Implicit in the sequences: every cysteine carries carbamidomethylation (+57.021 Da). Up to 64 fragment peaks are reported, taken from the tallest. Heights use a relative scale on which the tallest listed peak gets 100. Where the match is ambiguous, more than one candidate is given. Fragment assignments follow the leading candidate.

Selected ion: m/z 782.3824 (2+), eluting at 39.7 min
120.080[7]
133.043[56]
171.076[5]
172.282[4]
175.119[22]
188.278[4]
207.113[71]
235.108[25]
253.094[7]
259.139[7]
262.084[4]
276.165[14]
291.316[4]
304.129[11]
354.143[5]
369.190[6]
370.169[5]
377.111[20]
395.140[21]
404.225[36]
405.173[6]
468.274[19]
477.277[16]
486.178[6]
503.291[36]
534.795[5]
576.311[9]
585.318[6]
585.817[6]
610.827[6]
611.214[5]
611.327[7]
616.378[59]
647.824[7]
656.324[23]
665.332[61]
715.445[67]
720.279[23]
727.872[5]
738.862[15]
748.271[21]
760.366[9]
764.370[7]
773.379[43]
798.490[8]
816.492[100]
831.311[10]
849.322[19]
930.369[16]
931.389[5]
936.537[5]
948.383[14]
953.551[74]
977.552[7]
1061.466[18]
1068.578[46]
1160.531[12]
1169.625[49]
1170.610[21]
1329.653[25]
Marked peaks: 120.080 is immonium F, 133.043 is immonium C(cam), 175.119 is y1, 207.113 is a2, 235.108 is b2, 253.094 is internal-DH, 259.139 is y2-17, 262.084 is internal-CT, 276.165 is y2, 354.143 is internal-TDH, 377.111 is internal-CTD, 395.140 is b3, 404.225 is y3, 468.274 is y8-18(2+), 477.277 is y8(2+), 503.291 is y4, 534.795 is y9(2+), 576.311 is y10-18(2+), 585.318 is y10(2+), 585.817 is y10(2+) 13C, 611.214 is b5, 616.378 is y5, 656.324 is y11-18(2+), 665.332 is y11(2+), 715.445 is y6, 720.279 is a6, 738.862 is y12(2+), 748.271 is b6, 773.379 is precursor-18(2+), 798.490 is y7-18, 816.492 is y7, 831.311 is b7-18, 849.322 is b7, 930.369 is b8-18, 936.537 is y8-17, 948.383 is b8, 953.551 is y8, 1061.466 is b9, 1068.578 is y9, 1160.531 is b10, 1169.625 is y10, 1329.653 is y11
Peptide call: SFCTDHTVLVQTR (very strong)
Modified residues: only the fixed ones | Theoretical neutral mass: 1562.7511 Da | Precursor mass error: -0.6 ppm | Bonds covered: 12 of 12 | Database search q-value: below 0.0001 | Protein: Fibronectin (FN1, P02751) | Residues: 399-411 | Peptide ends: one end was not made by the enzyme

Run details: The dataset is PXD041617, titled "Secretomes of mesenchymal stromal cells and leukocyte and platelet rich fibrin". The sample was taken from Homo sapiens. The sample: material: L-PRF conditioned medium; extract: conditioned medium, 3 kDa ultrafiltration. Digestion of the proteins employed trypsin. Measured on LTQ Orbitrap Elite (HCD).